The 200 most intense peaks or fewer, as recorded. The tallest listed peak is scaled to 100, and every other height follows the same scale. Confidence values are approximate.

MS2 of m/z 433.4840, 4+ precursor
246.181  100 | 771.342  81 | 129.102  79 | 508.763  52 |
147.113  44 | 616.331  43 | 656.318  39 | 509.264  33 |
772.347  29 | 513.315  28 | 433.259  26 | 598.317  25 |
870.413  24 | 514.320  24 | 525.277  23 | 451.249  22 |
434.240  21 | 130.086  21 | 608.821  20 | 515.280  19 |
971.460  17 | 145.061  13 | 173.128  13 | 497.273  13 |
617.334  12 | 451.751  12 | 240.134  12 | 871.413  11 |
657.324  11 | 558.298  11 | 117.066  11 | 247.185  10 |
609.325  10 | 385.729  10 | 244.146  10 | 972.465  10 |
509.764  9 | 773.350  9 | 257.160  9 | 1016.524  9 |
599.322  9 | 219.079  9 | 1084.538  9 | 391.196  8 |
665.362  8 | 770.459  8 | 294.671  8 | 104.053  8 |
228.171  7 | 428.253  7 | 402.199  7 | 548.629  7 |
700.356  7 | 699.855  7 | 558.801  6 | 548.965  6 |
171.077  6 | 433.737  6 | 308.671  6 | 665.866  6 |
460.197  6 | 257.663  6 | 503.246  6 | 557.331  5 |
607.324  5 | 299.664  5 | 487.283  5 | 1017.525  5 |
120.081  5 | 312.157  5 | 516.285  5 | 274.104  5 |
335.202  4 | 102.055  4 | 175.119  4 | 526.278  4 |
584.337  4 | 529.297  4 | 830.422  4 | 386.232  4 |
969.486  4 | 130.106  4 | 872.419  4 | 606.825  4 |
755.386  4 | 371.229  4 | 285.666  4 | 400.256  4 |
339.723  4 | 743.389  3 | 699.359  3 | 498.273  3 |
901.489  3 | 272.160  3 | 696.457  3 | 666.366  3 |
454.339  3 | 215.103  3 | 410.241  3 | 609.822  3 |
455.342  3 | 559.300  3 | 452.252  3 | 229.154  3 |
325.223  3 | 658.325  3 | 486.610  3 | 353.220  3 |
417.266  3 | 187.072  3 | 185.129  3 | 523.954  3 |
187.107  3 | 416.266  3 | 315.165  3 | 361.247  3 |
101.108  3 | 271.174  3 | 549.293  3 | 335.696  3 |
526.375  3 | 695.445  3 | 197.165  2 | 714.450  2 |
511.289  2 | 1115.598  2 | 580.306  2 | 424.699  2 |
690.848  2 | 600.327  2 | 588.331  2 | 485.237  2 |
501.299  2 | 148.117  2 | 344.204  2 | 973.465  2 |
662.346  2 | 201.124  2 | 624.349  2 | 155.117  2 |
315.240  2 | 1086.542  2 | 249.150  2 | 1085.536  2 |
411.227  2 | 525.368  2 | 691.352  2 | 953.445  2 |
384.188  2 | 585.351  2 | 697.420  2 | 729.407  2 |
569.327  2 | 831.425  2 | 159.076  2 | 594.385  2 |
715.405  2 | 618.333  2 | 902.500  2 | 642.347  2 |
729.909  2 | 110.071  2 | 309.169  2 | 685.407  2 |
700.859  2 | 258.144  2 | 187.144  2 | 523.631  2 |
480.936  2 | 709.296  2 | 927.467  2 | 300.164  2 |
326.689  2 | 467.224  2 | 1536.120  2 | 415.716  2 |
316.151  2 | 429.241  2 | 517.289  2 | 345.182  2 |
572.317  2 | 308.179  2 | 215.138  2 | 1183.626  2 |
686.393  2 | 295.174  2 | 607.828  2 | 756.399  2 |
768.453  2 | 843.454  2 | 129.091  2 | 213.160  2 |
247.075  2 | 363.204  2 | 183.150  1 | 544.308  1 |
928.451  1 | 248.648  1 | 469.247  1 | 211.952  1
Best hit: SGEKITVDMGRPVDVK
Assignment confidence: 99%
Mods: none
Formula: C73H127N21O25S
Monoisotopic mass: 1729.9033 Da
Precursor error: +2.1 ppm
Organism: Akkermansia muciniphila
Order taken from the database: G10-R11, P12-D14
Annotation:
101.108  imm. K
102.055  imm. E
104.053  imm. M
117.066  a2+
129.102  y1-H2O+
130.086  y1-NH3+
130.106  y1-H2O+ isotope
145.061  b2+
147.113  y1+
148.117  y1+ isotope
159.076  internal-GE-CO
173.128  internal-TV-CO
187.072  internal-GE
187.107  internal-VD-CO
187.144  internal-IT-CO
201.124  internal-TV
215.103  internal-VD
215.138  internal-IT
219.079  internal-DM-CO
228.171  y2-H2O+
229.154  y2-NH3+
246.181  y2+
247.075  internal-DM
247.185  y2+ isotope
258.144  b5++
274.104  b3+
299.664  b6-H2O++
300.164  b6-H2O++ isotope
308.671  b6++
309.169  b6++ isotope
312.157  internal-PVD
315.165  internal-GEK
316.151  internal-TVD
353.220  internal-EKI-H2O
371.229  internal-EKI
384.188  b4-H2O+
385.729  y7++
386.232  y7++ isotope
402.199  b4+
411.227  internal-PVDV
415.716  b8++
428.253  internal-GEKI
451.249  y8++
451.751  y8++ isotope
452.252  y8++ 2nd isotope
460.197  internal-DMGR
486.610  y13+++
497.273  b5-H2O+
498.273  b5-H2O+ isotope
508.763  y9++
509.264  y9++ isotope
509.764  y9++ 2nd isotope
515.280  b5+
516.285  b5+ isotope
517.289  b5+ 2nd isotope
548.629  y15+++
548.965  y15+++ isotope
557.331  y5+
558.298  y10++
558.801  y10++ isotope
559.300  y10++ 2nd isotope
588.331  a6+
598.317  b6-H2O+
599.322  b6-H2O+ isotope
600.327  b6-H2O+ 2nd isotope
608.821  y11++
609.325  y11++ isotope
609.822  y11++ 2nd isotope
616.331  b6+
617.334  b6+ isotope
618.333  b6+ 2nd isotope
665.362  y12++
665.866  y12++ isotope
666.366  y12++ 2nd isotope
715.405  b7+
729.407  y13++
729.909  y13++ isotope
770.459  y7+
830.422  b8+
831.425  b8+ isotope
901.489  y8+
1016.524  y9+
1017.525  y9+ isotope
1115.598  y10+

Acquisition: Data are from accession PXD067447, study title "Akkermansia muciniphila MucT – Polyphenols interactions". The sample was prepared from Akkermansia muciniphila ATCC BAA-835. The sample: strain: MucT (ATCC BAA-835); material: cells; medium: basal medium; treatment: vehicle control; time: 12 h. The proteins were cleaved with trypsin. The mass spectrometer used was Orbitrap Exploris 480, with HCD as the fragmentation method.